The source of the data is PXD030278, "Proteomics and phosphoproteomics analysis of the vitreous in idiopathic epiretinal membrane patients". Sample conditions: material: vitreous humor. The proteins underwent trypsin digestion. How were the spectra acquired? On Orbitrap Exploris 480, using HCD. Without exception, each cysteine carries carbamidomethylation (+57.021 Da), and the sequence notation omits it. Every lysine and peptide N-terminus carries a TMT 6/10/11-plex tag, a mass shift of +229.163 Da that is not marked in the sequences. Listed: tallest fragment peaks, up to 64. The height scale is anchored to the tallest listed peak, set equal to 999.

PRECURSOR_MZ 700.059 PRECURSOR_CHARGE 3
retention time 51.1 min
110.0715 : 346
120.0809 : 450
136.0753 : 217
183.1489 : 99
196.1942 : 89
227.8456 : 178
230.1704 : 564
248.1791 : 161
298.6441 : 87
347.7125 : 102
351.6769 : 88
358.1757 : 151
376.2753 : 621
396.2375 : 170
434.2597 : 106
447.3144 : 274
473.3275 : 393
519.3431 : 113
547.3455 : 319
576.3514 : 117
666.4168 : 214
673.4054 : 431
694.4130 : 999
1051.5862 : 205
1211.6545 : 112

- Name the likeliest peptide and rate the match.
  GFLFPPYLSSSPEAK
Confidence: 0.99
Could also be: none

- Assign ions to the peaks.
  y(1) = 376.28, y(2) = 447.31, y(3) = 576.35, y(4) = 673.41, b(2) = 434.26, b(3) = 547.35, b(4) = 694.41, b(7) = 1051.59, a(3) = 519.34, a(4) = 666.42, internal-PPY = 358.18, imm F = 120.08, imm Y = 136.08, cleaved tag = 230.17

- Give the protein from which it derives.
  Autotaxin (ENPP2, Q13822), residues 679 to 693.